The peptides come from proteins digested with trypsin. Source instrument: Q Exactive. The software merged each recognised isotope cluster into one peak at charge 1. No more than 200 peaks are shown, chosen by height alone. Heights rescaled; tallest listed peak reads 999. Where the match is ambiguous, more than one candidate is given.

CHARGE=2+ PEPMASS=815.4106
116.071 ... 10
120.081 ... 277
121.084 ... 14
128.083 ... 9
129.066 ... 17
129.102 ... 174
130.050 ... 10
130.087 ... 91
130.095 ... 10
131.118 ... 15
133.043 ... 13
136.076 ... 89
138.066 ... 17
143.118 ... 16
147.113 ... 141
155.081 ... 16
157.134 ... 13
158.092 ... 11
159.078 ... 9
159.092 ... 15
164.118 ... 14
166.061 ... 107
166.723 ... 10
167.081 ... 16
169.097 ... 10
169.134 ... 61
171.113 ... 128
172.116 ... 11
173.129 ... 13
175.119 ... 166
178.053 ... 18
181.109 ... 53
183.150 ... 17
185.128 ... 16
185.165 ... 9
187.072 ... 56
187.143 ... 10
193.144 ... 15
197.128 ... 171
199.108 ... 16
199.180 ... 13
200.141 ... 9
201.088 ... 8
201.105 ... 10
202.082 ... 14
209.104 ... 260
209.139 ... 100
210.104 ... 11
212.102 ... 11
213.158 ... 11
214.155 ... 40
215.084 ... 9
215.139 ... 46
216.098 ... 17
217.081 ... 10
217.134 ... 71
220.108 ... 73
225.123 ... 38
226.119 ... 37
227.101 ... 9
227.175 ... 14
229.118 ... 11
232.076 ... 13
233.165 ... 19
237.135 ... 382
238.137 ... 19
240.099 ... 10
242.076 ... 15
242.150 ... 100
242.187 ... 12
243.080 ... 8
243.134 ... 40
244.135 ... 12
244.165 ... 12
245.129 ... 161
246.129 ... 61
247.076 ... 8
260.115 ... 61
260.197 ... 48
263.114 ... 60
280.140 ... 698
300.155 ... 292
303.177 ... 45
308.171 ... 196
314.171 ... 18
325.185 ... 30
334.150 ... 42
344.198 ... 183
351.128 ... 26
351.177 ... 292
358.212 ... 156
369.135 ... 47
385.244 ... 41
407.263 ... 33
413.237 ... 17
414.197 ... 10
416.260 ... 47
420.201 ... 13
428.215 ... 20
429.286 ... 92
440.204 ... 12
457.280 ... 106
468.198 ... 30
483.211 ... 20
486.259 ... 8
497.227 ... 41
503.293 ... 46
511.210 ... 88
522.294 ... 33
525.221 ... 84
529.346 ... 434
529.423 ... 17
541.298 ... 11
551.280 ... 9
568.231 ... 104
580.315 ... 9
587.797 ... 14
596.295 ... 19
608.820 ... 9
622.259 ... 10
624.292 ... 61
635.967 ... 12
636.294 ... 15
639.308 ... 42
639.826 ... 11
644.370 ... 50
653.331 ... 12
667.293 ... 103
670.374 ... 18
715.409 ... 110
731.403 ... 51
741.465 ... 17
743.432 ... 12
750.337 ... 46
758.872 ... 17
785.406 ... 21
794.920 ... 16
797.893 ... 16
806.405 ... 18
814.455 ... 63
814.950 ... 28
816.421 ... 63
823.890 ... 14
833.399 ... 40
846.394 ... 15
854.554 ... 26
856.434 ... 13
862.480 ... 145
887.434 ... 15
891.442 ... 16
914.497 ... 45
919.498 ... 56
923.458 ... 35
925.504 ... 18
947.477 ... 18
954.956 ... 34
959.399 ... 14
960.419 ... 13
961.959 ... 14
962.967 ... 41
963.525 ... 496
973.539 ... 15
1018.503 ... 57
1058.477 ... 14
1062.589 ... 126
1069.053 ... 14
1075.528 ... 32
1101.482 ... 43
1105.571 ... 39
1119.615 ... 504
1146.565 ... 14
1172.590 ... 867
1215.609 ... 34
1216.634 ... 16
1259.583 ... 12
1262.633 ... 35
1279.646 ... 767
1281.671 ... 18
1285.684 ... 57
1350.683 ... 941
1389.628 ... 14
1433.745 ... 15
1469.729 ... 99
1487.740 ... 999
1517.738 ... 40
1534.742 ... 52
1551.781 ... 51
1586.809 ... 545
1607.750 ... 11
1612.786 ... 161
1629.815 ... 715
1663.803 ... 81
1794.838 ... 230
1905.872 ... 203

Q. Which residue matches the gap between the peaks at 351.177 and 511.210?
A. gap=160.033; residue=cysteine (C) with carbamidomethylation; residue mass=160.031

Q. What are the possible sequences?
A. (carb)-VHAC(cam)GVTFADLLQR
Reliability: 0.90

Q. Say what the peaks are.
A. 120.081 Imm-F | 121.084 Imm-F 13C | 133.043 Imm-C(cam) | 158.092 y1-NH3 | 159.078 internal AD-CO | 175.119 y1 | 181.109 internal HA-CO | 187.072 internal AD | 199.180 internal LL-CO | 209.104 internal HA | 214.155 internal LQ-CO | 227.175 internal LL | 229.118 internal DL | 232.076 internal AC(cam) | 242.150 internal LQ | 280.140 b2 | 300.155 internal ADL | 303.177 y2 | 351.177 b3 | 369.135 internal HAC(cam) | 413.237 internal ADLL | 416.260 y3 | 483.211 a4 | 511.210 b4 | 529.346 y4 | 568.231 b5 | 639.308 a6 | 644.370 y5 | 667.293 b6 | 715.409 y6 | 750.337 b7-H2O | 806.405 precursor-H2O++ | 862.480 y7 | 963.525 y8 | 1062.589 y9 | 1101.482 b10 | 1119.615 y10 | 1279.646 y11 | 1350.683 y12 | 1469.729 y13-H2O | 1487.740 y13 | 1629.815 precursor

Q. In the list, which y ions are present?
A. y1, y2, y3, y4, y5, y6, y7, y8, y9, y10, y11, y12 and y13.

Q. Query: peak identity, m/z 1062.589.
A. Assignment for m/z 1062.589: y9, i.e. the last 9 residues (VTFADLLQR), charge 1+.